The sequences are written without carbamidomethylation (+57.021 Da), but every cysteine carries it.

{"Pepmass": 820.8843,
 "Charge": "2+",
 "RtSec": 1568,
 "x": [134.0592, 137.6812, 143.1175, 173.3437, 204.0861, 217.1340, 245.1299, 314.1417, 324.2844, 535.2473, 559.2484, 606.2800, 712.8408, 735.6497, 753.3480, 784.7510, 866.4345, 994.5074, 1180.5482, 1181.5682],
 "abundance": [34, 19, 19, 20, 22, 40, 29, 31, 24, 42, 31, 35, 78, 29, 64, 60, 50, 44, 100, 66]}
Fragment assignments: 535.2473 = y5, 606.2800 = y6 +A, 753.3480 = y7 +F, 866.4345 = y8 +I, 994.5074 = y9 +Q, 1180.5482 = y11 +GE, 712.8408 = y13++ +PF, 559.2484 = PFGEQ internal
Potential peptides:
- TDPFGEQIFAEGSSR (99%)
Modified residues: none; Chemical formula: C71H105N19O26; Mass error: +3.8 ppm; Share of listed intensity explained: 53%; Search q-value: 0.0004; Stretches of unproven order: T1-D2, P3-F4, G5-E6, E11-R15

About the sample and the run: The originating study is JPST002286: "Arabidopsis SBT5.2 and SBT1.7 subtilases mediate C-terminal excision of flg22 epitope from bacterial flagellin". Recorded for this sample: organism: Arabidopsis thaliana; strain: Columbia; material: native 2D gel piece of submerged culture medium; genotype: wild type; medium: B5 liquid medium with 1% sucrose; extract: in-gel Lys-C/trypsin digest. Enzyme: trypsin. Fragmentation was carried out by HCD, with Q Exactive as the instrument.